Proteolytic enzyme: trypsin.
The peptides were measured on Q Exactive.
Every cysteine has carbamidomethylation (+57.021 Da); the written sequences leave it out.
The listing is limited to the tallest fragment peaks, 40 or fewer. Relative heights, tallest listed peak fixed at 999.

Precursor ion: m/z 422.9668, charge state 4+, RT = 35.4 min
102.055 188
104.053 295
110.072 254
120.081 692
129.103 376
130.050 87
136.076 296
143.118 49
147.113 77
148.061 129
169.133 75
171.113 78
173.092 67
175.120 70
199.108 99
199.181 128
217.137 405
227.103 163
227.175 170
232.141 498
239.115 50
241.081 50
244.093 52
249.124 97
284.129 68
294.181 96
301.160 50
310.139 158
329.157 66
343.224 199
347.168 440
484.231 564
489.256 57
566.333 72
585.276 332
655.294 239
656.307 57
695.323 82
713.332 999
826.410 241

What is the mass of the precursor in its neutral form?
Mass (neutral) 1687.838 Da, computed as (m/z − 1.00728) × 4.

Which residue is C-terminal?
Arginine, written R.

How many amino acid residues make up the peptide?
It contains 15 residues.

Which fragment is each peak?
m/z 175.120: y1 +R
m/z 232.141: y2 +G
m/z 347.168: y3 +N(+0.98)
m/z 484.231: y4 +H
m/z 585.276: y5 +T
m/z 656.307: y6 +A
m/z 713.332: y7 +G
m/z 826.410: y8 +I
m/z 329.157: y3-18
m/z 695.323: y7-18
m/z 143.118: internal-IG-28
m/z 171.113: internal-IG
m/z 173.092: internal-AT
m/z 199.108: internal-PE-28
m/z 227.103: internal-PE
m/z 239.115: internal-TH
m/z 102.055: immonium E
m/z 104.053: immonium M
m/z 110.072: immonium H
m/z 136.076: immonium Y

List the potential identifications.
{"YKPETLMIGATHN(+0.98)GR": "very high"}